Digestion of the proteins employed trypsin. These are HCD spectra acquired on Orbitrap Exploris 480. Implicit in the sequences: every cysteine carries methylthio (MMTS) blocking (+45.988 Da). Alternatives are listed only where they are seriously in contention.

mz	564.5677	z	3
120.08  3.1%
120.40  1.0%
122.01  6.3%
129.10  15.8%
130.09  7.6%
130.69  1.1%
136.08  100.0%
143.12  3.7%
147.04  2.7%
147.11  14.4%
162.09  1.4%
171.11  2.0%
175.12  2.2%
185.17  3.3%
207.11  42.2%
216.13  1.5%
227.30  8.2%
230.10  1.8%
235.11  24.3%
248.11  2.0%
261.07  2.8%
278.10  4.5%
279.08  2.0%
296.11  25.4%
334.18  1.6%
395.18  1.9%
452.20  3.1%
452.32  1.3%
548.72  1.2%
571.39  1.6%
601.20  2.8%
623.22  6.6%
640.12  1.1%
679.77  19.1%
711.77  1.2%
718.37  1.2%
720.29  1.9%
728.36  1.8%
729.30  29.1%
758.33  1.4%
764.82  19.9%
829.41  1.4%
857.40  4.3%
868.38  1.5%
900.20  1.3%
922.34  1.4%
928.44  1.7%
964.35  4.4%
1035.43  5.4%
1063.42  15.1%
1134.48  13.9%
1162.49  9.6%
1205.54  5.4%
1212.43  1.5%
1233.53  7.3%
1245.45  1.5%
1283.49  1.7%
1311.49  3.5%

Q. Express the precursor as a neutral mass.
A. Evaluating 3 × (m/z − 1.00728) gives 1690.681 Da.

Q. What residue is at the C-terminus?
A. Residue: lysine (K).

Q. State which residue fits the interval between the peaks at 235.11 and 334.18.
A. Delta = 99.07; match: valine (V) (residue mass 99.07).

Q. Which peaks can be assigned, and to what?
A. 147.11 y1, 296.11 y2, 395.18 y3, 452.20 y4, 601.20 y5, 1245.45 y10, 623.22 y10(2+), 679.77 y11(2+), 729.30 y12(2+), 764.82 y13(2+), 235.11 b2, 334.18 b3, 129.10 y1-18, 130.09 y1-17, 278.10 y2-18, 279.08 y2-17, 720.29 y12-18(2+), 207.11 a2, 143.12 int(AV-28), 171.11 int(AV), 136.08 imm(Y)

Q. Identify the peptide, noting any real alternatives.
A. YAVIDRDEECGVCK
Assignment confidence: 99%